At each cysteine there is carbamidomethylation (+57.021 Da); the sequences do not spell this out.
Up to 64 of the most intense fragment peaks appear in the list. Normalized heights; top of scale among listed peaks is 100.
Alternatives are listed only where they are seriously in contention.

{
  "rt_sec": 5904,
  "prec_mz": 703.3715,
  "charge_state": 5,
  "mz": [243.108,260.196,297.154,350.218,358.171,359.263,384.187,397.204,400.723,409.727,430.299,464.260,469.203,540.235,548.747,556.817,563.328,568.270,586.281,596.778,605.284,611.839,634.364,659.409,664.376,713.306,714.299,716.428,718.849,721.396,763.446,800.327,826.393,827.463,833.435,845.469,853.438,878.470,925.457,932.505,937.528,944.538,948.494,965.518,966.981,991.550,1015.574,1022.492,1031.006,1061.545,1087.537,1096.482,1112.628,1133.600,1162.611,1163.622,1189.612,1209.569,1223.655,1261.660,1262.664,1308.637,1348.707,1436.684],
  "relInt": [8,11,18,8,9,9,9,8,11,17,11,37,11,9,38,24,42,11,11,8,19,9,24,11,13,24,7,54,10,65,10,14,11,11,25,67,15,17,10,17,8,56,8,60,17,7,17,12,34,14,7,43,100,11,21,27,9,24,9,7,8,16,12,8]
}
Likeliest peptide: NVIHVASPFPAQSPKDENEIVQPAVEGTQAVLK, 0.99
Modified residues: none; Elemental formula: C156H250N42O50; Precursor error: -2.8 ppm; Share of listed intensity explained: 65%; Backbone bonds with an ion: 20 of 32; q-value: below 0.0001
Interpreted peaks: 1112.628 is y11; 845.469 is y8; 721.396 is b7; 965.518 is b9; 944.538 is y9; 716.428 is y7; 563.328 is b5; 464.260 is b4; 1031.006 is b19^2; 713.306 is PKDENE internal; 634.364 is b6; 556.817 is y11^2; 297.154 is PAQ internal; 409.727 is b8^2; 1015.574 is y10; 1022.492 is b19-NH3^2; 1348.707 is b13; 827.463 is y8-H2O; 430.299 is y4; 1133.600 is b11; 260.196 is y2; 400.723 is b8-H2O^2; 659.409 is y6; 384.187 is PAQS internal; 1223.655 is y12-NH3; 611.839 is y12-H2O^2; 358.171 is GTQA internal; 359.263 is y3; 937.528 is a9; 1262.664 is b12 M+1; 350.218 is VIH internal; 948.494 is b9-NH3; 397.204 is PAVE internal; 1261.660 is b12; 1087.537 is b20^2

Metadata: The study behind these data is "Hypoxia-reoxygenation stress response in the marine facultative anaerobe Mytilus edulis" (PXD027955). The biological source of the sample is Mytilus edulis. The sample: material: digestive gland mitochondria; extract: phosphoprotein enrichment; treatment: hypoxia-reoxygenation (10 min anoxia, 15 min reoxygenation). The protein sample was treated with trypsin for digestion. The instrument was Q Exactive.